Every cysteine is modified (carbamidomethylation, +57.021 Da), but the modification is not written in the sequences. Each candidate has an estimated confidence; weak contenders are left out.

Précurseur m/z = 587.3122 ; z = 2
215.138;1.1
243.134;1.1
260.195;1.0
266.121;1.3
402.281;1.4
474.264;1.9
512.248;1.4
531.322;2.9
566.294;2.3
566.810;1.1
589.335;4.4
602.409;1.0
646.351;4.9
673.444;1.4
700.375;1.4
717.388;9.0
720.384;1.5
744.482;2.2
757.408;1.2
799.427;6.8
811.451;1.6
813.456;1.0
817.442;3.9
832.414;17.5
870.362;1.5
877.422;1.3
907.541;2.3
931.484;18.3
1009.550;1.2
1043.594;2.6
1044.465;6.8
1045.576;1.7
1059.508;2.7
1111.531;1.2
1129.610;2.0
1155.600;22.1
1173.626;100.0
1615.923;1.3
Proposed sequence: EIVDADEKVR (99%)
PTMs: none | Calculated mass: 1172.6037 Da | Precursor mass error: +5.2 ppm | Bond coverage: 6 of 9 | Taxon: Homo sapiens | Stretches of unproven order: E1-I2, K8-R10
Peaks accounted for: 215.138 (a2); 243.134 (b2); 402.281 (y3); 531.322 (y4); 646.351 (y5); 717.388 (y6); 832.414 (y7); 931.484 (y8)

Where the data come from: This sample is of Homo sapiens origin. Sample details: strain: Caco-2; material: cells. Proteolytic enzyme: trypsin. Recorded on Q Exactive. Peaks come from MaxQuant's processed lists, in which most multiply charged fragments are given as 1+.